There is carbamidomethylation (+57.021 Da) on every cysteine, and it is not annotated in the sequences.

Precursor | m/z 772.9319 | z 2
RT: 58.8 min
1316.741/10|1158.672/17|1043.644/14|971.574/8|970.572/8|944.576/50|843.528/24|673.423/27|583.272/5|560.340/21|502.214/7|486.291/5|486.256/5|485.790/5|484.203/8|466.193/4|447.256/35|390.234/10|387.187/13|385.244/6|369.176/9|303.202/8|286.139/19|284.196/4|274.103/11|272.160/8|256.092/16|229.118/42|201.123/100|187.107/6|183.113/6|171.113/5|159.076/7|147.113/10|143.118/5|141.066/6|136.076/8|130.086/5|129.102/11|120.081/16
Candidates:
#1 DLGTDVTAVLIGSGVK, 0.99
PTMs: none
Monoisotopic mass: 1543.8457 Da
Precursor mass error: +2.3 ppm
Explained intensity: 88%
Cleavages seen: 12 of 15
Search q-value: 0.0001
Protein: Caffeyl-CoA reductase-Etf complex subunit CarE (etfA, C7G573)
Residues: 37-52
Neutral mass: 1543.849 Da
Stretches of unproven order: D1-L2, A8-V9, G14-V15
Peak labels: 129.10 (y_1-H2O+); 130.09 (y_1-NH3+); 141.07 (internal GT-H2O); 143.12 (internal LG-CO); 147.11 (y_1+); 159.08 (internal GT); 171.11 (internal LG); 201.12 (a_2+); 229.12 (b_2+); 256.09 (internal GTD-H2O); 272.16 (internal LGT); 274.10 (internal GTD); 284.20 (internal AVL); 286.14 (b_3+); 303.20 (y_3+); 369.18 (b_4-H2O+); 385.24 (internal TAVL); 387.19 (b_4+); 390.23 (y_4+); 447.26 (y_5+); 484.20 (b_5-H2O+); 502.21 (b_5+); 560.34 (y_6+); 583.27 (b_6-H2O+); 673.42 (y_7+); 843.53 (y_9+); 944.58 (y_10+); 1043.64 (y_11+); 1158.67 (y_12+); 1316.74 (y_14+)

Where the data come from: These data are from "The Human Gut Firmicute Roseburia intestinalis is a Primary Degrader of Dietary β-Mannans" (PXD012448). The sample analysed here came from Roseburia intestinalis L1-82. Recorded for this sample: strain: L1-82; genome: PRJNA30005; medium: YCFA with 0.5% glucose; time: mid-exponential phase. Proteolysis: trypsin. Acquisition: HCD on Q Exactive.